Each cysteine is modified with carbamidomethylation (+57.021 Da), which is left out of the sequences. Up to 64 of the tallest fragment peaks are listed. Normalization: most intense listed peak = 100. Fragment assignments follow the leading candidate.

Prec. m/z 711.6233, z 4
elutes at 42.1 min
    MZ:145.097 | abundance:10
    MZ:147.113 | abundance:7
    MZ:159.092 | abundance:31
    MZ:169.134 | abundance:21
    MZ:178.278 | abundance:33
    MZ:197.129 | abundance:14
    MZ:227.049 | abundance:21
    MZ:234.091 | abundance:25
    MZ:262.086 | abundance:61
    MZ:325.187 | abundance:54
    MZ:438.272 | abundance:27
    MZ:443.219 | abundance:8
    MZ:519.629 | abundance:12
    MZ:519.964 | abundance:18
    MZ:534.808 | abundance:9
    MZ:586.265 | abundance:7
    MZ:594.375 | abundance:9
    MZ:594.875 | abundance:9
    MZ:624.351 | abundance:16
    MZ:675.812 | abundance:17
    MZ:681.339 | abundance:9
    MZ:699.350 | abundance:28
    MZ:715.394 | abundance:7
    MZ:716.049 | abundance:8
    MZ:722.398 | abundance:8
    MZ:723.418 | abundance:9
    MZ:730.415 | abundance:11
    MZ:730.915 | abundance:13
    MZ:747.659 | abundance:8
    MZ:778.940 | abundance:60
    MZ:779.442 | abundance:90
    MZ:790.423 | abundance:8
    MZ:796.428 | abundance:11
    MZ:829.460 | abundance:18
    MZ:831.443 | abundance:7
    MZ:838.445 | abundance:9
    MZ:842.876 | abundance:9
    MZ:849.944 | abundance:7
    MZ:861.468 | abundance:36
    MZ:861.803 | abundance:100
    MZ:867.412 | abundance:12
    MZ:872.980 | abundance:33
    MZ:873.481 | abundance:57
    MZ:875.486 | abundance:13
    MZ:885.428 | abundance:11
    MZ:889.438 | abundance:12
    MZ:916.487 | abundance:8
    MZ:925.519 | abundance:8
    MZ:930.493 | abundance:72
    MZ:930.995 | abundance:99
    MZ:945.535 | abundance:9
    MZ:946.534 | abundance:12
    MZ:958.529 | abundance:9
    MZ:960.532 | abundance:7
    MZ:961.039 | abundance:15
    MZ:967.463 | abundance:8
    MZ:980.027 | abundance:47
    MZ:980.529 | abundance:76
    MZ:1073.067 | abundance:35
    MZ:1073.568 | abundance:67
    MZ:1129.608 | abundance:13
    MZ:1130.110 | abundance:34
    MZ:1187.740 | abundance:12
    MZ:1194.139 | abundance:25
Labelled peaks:
ion	m/z
y(1)+	147.113
W immonium	159.092
a(2)+	234.091
b(2)+	262.086
internal-PVQ	325.187
internal-PVQL	438.272
y(14)+++	519.629
y(14)+++ iso1	519.964
b(5)+	586.265
y(11)-H2O++	624.351
b(6)-H2O+	681.339
b(6)+	699.350
internal-PVQLWV	723.418
y(13)++	730.415
y(13)++ iso1	730.915
y(14)++	778.940
y(14)++ iso1	779.442
y(15)++	829.460
y(23)+++	861.468
y(23)+++ iso1	861.803
b(7)-H2O+	867.412
y(16)++	872.980
y(16)++ iso1	873.481
b(7)+	885.428
y(17)++	930.493
y(17)++ iso1	930.995
b(8)-NH3+	967.463
y(18)++	980.027
y(18)++ iso1	980.529
y(19)++	1073.067
y(19)++ iso1	1073.568
y(20)++	1129.608
y(20)++ iso1	1130.110
First choice: TCPVQLWVDSTPPPGTRVRAMAIYK (strong)
Modified residues: only the fixed ones
Formula: C127H203N35O35S2
Explained intensity: 77%
Backbone bonds with an ion: 10 of 24
Protein match: Cellular tumor antigen p53 (TP53, P04637)
Location: 140-164
Taxon: Homo sapiens
Residues whose order the peaks leave open: T1-C2, P3-Q5, P13-Y24

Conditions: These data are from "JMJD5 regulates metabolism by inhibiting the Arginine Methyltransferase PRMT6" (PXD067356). Species in the dataset: Homo sapiens and Mus musculus. Recorded for this sample: genotype: JMJD5 wild type. Peptides were produced with trypsin as the protease. Spectra from Orbitrap Fusion Lumos, fragmentation method HCD.